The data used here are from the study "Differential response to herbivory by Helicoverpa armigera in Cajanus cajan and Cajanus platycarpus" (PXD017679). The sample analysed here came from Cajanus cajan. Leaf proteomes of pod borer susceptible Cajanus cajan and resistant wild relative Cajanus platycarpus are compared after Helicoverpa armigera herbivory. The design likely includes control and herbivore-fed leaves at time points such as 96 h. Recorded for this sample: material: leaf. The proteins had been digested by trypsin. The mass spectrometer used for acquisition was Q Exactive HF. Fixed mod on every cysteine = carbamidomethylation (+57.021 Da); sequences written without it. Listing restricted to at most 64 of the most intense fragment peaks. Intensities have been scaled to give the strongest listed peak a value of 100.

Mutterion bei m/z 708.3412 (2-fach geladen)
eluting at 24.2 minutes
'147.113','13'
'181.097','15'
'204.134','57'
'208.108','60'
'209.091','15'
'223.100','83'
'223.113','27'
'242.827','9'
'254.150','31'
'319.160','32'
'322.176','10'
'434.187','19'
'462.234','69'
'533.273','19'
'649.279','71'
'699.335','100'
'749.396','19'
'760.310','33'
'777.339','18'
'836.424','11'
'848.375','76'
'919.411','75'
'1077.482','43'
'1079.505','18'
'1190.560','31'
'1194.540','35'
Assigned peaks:
147.113 → y1+
204.134 → y2+
208.108 → b2-H2O+
209.091 → b2-NH3+
319.160 → y3+
322.176 → b3-NH3+
434.187 → y4+
649.279 → y6+
699.335 → p-H2O++
749.396 → b8-H2O+
760.310 → y7-NH3+
777.339 → y7+
836.424 → b9-H2O+
848.375 → y8+
919.411 → y9+
1077.482 → y11+
1079.505 → b11-H2O+
1190.560 → y12+
1194.540 → b12-H2O+
Candidate: QPIGTAAQSQDDGK - very strong
Modifications: none
Elemental formula: C57H94N18O24
Precursor mass error: -0.7 ppm
Intensity explained: 74%
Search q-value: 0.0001
Precursor neutral mass: 1414.668 Da